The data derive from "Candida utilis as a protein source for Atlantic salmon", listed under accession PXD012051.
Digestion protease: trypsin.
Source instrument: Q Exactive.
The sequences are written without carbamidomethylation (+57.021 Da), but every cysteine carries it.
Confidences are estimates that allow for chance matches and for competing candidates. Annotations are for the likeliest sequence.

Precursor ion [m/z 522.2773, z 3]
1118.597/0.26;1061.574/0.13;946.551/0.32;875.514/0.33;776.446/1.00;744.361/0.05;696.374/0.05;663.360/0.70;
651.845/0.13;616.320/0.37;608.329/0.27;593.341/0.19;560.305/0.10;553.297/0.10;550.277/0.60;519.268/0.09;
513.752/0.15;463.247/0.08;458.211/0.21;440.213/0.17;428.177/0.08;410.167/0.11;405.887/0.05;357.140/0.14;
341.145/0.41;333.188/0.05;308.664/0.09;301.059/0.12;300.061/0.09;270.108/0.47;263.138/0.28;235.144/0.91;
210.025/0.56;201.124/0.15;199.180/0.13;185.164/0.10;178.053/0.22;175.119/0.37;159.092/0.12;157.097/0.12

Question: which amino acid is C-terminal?
R, that is, arginine.

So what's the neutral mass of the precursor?
Neutral mass: 1563.810 Da; formula: (m/z − 1.00728) × 3.

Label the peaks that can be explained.
y1+ at 175.12, internal-LS at 201.12, a2+ at 235.14, b2+ at 263.14, internal-PGD at 270.11, internal-PGDA at 341.15, internal-SPGD at 357.14, y11+++ at 405.89, internal-PGDAV at 440.21, y3+ at 463.25, y4+ at 550.28, internal-PGDAVL at 553.30, y11++ at 608.33, y12++ at 651.85, y5+ at 663.36, y6+ at 776.45, y7+ at 875.51, y8+ at 946.55, y9+ at 1061.57, y10+ at 1118.60

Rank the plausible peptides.
VYSPGDAVLLSCKR
ID confidence: near certain, 99%
Also possible: -